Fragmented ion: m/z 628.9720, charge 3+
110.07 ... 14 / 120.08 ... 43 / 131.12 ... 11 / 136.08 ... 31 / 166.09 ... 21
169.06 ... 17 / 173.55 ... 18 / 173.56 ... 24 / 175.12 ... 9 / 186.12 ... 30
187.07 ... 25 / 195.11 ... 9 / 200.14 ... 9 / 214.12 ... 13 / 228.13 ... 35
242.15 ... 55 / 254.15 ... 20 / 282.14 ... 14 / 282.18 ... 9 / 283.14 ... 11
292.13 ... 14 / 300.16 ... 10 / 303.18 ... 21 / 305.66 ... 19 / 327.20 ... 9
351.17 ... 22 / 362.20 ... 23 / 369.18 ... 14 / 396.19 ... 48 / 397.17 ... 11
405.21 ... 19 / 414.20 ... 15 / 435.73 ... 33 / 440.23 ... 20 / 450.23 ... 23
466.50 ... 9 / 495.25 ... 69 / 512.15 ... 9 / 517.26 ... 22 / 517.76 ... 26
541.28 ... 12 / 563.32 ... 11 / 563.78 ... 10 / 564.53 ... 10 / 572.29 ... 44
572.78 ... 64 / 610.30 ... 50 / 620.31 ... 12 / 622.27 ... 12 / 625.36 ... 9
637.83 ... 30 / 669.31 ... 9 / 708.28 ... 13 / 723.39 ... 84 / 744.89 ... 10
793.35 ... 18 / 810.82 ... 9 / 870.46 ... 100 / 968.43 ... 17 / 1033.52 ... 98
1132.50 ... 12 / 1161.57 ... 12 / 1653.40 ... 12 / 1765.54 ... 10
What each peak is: 870.46: y8-98, 1033.52: y9-98, 723.39: y7-98, 495.25: b5-18, 242.15: int. LQ, 610.30: y6-98, 396.19: b4-18, 120.08: imm F, 228.13: int. LN, 435.73: y8-98(2+), 136.08: imm Y, 186.12: int. NV-28, 637.83: y11-98(2+), 517.76: y9-98(2+) iso1, 187.07: b2, 362.20: y7-98(2+), 517.26: y9-98(2+), 303.18: y3, 440.23: y4, 405.21: int. LQY, 305.66: y6-98(2+), 169.06: b2-18, 968.43: y8, 414.20: b4, 292.13: int. QY, 110.07: imm H, 282.14: b3-18, 214.12: int. NV, 708.28: y6, 1161.57: y10-98, 541.28: y5, 397.17: b4-17, 300.16: b3, 175.12: y1, 327.20: int. LNV, 200.14: int. LN-28
Candidate peptides: {"EGLNVLQYFIS[Phospho]THGAR": "98%"}
Modifications: phosphorylation on S11; Chemical formula: C81H126N23O27P; Theoretical neutral mass: 1883.8931 Da; Precursor mass error: +0.6 ppm; Precursor neutral mass: 1883.894 Da; Residues the ladder does not order: E1-G2, V5-Y8, F9-I10, G14-A15

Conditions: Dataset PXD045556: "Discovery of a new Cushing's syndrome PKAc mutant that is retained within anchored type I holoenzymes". The study covers Escherichia coli and Homo sapiens.